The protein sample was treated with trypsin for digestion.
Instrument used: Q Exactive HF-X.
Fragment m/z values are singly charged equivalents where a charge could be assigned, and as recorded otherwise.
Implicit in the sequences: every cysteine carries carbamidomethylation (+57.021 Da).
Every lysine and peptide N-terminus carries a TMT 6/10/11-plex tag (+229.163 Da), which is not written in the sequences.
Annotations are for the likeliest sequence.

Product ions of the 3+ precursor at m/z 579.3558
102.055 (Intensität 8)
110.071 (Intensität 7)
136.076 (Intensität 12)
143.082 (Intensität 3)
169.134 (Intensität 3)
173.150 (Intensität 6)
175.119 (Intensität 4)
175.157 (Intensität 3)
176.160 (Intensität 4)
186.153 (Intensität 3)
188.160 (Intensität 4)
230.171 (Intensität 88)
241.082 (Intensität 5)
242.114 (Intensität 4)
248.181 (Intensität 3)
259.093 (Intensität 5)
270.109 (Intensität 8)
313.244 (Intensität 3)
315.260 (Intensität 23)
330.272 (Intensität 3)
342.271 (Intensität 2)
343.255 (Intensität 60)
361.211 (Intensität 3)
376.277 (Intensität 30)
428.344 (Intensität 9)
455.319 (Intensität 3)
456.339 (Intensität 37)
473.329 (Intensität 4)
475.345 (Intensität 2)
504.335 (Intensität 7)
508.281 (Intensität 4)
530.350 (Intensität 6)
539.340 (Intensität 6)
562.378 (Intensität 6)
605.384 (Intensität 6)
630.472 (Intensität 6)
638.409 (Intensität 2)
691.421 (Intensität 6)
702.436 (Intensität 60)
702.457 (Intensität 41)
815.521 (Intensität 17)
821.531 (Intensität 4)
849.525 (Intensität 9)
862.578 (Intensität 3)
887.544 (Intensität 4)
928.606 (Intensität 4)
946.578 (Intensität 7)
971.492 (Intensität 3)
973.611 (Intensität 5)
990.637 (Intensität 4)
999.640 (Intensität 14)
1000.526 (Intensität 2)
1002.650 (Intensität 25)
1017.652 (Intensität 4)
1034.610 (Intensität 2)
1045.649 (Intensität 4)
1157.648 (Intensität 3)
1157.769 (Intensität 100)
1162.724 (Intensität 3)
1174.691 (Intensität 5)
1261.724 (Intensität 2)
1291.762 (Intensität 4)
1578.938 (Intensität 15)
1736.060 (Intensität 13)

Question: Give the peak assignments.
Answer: 376.277 y1; 475.345 y2; 562.378 y3; 691.421 y4; 887.544 y6; 1034.610 y7; 702.457 b2; 849.525 b3; 946.578 b4; 1045.649 b5; 1174.691 b6; 1261.724 b7; 821.531 a3; 1017.652 a5; 1736.060 parent; 102.055 Imm-E; 230.171 tag ion

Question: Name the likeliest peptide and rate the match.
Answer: KDFPVESVK
Confidence in the match: confident

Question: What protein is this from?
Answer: Pinin (PNN, Q9H307), residues 528 to 536.